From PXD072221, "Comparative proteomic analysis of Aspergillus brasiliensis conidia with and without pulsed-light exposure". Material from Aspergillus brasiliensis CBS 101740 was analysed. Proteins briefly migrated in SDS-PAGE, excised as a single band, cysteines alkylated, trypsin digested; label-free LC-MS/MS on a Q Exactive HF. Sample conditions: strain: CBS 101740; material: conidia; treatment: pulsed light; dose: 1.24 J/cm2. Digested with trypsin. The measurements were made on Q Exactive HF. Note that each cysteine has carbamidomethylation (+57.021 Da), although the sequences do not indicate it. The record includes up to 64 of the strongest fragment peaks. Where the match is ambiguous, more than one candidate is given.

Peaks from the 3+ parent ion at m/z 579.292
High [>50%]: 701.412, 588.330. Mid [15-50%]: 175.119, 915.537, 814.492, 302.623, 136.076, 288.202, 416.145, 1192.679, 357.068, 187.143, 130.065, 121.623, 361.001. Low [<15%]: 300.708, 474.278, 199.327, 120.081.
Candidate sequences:
- INDADYETLLNWIR - 99%
Formula: C78H118N20O25
Calculated mass: 1734.8577 Da
Cleavages seen: 7 of 13
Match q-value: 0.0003
Protein match: Nephrocystin 3-like N-terminal domain-containing protein (ASPBRDRAFT_211648, A0A1L9U3L0)
Residues: 81-94
Order not shown by the fragments: I1-E7
Interpreted peaks:
y1	175.119
y2	288.202
y3	474.278
y4	588.330
y5	701.412
y6	814.492
y7	915.537
imm. Y	136.076